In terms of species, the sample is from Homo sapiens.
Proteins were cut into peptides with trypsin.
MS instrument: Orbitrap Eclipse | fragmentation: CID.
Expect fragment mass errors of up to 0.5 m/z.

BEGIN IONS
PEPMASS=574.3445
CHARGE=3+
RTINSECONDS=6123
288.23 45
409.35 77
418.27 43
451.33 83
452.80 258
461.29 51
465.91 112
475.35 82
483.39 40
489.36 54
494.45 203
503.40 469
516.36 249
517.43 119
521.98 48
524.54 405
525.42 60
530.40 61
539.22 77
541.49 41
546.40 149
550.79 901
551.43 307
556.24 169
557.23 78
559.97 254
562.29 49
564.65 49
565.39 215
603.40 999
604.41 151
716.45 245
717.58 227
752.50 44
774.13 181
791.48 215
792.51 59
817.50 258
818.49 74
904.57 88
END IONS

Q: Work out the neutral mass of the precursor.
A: Take the m/z, subtract 1.00728, multiply what remains by 3, and you get 1720.012 Da.

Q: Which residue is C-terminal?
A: Residue: arginine (R).

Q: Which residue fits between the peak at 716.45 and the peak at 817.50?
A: Spacing 101.05 -> threonine (T), residue mass 101.05.

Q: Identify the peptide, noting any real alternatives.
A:
  [+304.2071]-FIPEITISDILR, probability 99%

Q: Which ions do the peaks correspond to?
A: 288.23 y2, 409.35 y7++, 452.80 b5++, 465.91 y8++, 494.45 b6-H2O++, 503.40 b6++, 516.36 y4, 530.40 y9++, 550.79 b7-H2O++, 559.97 b7++, 565.39 b2, 603.40 y5, 604.41 y5 isotope, 716.45 y6, 774.13 b11++, 791.48 b4, 792.51 b4 isotope, 817.50 y7, 818.49 y7 isotope, 904.57 b5

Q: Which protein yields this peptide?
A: L-2-hydroxyglutarate dehydrogenase, mitochondrial (L2HGDH, Q9H9P8), residues 388 to 399.

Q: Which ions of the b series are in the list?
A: b2, b4, b5, b6, b7 and b11.

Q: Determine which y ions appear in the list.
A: y2, y4, y5, y6, y7, y8 and y9.

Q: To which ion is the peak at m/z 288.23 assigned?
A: The ion y2 accounts for m/z 288.23: the last 2 residues (LR), charge 1+.